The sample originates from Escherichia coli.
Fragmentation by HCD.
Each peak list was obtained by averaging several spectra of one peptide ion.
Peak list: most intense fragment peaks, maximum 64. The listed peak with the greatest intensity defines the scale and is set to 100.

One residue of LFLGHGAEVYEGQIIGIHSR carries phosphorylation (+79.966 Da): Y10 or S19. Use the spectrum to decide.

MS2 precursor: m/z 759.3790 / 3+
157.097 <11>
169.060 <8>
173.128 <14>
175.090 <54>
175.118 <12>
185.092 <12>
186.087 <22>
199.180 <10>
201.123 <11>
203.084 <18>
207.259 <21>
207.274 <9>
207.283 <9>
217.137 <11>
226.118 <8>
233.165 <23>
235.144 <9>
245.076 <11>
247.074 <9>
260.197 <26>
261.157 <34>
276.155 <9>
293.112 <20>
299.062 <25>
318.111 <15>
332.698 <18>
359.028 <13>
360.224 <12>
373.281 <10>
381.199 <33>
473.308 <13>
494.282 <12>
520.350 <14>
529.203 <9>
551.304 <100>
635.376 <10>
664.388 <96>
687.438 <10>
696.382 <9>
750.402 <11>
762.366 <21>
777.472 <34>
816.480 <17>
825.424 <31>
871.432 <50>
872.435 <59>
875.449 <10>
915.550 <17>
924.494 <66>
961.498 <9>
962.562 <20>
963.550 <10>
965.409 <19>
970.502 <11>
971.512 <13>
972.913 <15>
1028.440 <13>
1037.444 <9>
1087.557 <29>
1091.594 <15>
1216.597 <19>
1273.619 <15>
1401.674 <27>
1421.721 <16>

Modification at S19 explains y6+ at 762.366, b10+ at 1087.557 and b13+ at 1401.674; modification at Y10 does not. The location is S19: LFLGHGAEVYEGQIIGIHS(+79.97)R.

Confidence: 99%
What each peak is:
175.118: y1+
186.087: GQ internal
233.165: a2+
261.157: b2+
276.155: y5-H3PO4++
293.112: YE internal
332.698: y6-H3PO4++
381.199: y3-H3PO4+
494.282: y4-H3PO4+
551.304: y5-H3PO4+
664.388: y6-H3PO4+
696.382: b7+
762.366: y6+
777.472: y7-H3PO4+
825.424: b8+
875.449: y7+
924.494: b9+
1087.557: b10+
1091.594: y10-H3PO4+
1216.597: b11+
1273.619: b12+
1401.674: b13+